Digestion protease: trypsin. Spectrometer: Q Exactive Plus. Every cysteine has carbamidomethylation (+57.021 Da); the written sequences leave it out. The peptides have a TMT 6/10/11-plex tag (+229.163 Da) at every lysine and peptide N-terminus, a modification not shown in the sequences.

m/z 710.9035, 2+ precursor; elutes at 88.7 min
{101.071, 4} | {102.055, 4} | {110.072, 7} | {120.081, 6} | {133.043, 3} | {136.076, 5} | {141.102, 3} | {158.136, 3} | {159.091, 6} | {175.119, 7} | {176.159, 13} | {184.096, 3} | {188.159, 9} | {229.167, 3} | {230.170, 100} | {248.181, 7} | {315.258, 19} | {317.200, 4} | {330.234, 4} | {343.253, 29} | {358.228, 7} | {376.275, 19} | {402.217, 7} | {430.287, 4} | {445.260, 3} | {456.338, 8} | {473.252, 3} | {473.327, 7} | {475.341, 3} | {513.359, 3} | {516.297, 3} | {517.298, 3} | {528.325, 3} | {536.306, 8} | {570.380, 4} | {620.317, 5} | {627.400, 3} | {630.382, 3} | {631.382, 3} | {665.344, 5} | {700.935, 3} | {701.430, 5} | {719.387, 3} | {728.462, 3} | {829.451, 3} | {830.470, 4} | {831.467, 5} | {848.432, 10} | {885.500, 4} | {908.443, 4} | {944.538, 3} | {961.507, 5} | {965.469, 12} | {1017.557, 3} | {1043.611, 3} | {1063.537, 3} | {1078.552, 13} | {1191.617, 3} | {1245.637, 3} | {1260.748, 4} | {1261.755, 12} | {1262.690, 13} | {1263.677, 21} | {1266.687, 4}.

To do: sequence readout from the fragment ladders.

Given a precursor m/z of 710.9035 and a charge of 2+, the neutral mass equals 1419.792 Da.

y ions read from the C-terminal end; the starting point is water plus a proton (19.018):
y1 376.275: +357.257 = K(+229.16)
y2 536.306: +160.031 = C(+57.02)
y3 665.344: +129.038 = E
y5 908.443: +243.099 = a gap that fits D + Q, or E + N, or G + W (order open)
y6 965.469: +57.026 = G
y7 1078.552: +113.083 = L/I
From the final y ion to the whole peptide (MH+): 342.25 = L/I with the terminal +229.16

The b series goes from the N-terminus, and its starting value is a proton (1.007):
b1 343.253: +342.246 = L/I with the terminal +229.16
b2 456.338: +113.085 = L/I
b3 513.359: +57.021 = G
b4 570.380: +57.021 = G
b6 885.500: +315.120 = a gap that fits E + W (order open)
How far from the last b ion to MH+ minus water? 517.29 = a gap that fits C(+57.02) + K(+229.16) (order open)

Joining the ladders at b 570.380 and y 665.344: 186.08 = W

The matching sequence is IIGGWECK, which has a calculated mass of 1419.795 Da. The steps do not tell L from I, so the letters chosen there are not shown by the ladders.

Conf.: 0.99
Fragment matches: 102.055 = imm E, 133.043 = imm C(cam), 159.091 = imm W, 230.170 = whole tag, 315.258 = a1, 343.253 = b1, 376.275 = y1, 456.338 = b2, 513.359 = b3, 536.306 = y2, 570.380 = b4, 665.344 = y3, 885.500 = b6, 908.443 = y5, 965.469 = y6, 1078.552 = y7